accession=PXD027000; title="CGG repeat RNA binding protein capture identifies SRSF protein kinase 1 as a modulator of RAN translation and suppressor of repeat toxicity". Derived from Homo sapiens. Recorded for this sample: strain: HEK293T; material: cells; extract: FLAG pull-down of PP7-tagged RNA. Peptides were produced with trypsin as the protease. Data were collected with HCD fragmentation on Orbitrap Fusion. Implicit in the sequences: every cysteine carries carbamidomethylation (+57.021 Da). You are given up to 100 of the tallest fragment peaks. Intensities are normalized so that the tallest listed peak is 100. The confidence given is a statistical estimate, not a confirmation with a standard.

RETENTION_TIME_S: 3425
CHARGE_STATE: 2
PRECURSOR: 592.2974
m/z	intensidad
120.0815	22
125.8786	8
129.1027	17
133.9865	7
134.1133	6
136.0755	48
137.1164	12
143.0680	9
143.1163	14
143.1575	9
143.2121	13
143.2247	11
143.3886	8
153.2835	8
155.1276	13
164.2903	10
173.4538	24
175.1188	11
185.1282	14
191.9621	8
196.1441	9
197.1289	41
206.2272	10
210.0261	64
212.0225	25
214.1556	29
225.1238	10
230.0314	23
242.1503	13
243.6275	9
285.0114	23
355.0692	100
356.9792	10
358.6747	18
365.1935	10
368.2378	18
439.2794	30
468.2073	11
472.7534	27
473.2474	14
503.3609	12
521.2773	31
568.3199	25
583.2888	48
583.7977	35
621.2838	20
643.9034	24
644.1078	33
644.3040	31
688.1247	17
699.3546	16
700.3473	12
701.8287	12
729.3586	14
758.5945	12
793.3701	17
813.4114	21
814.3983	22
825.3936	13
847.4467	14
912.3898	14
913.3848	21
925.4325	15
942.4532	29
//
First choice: QLENMEANVK(+8.01) [99%]
Modified residues: a heavy SILAC label on K10; Monoisotopic mass: 1182.5794 Da; Error: +0.7 ppm; Matched intensity: 25%; Backbone bonds with an ion: 7 of 9; Protein: Cyclin-T1 (CCNT1, O60563); Species: Homo sapiens; Measured neutral mass: 1182.580 Da; Stretches of unproven order: Q1-L2, N8-V9
Peak identities: 137.1164 [y1-H2O], 155.1276 [y1], 214.1556 [a2], 225.1238 [b2-NH3], 242.1503 [b2], 368.2378 [y3], 439.2794 [y4], 468.2073 [b4-NH3], 568.3199 [y5], 583.2888 [precursor-H2O++], 699.3546 [y6], 813.4114 [y7], 912.3898 [b8-H2O], 913.3848 [b8-NH3], 925.4325 [y8-NH3], 942.4532 [y8]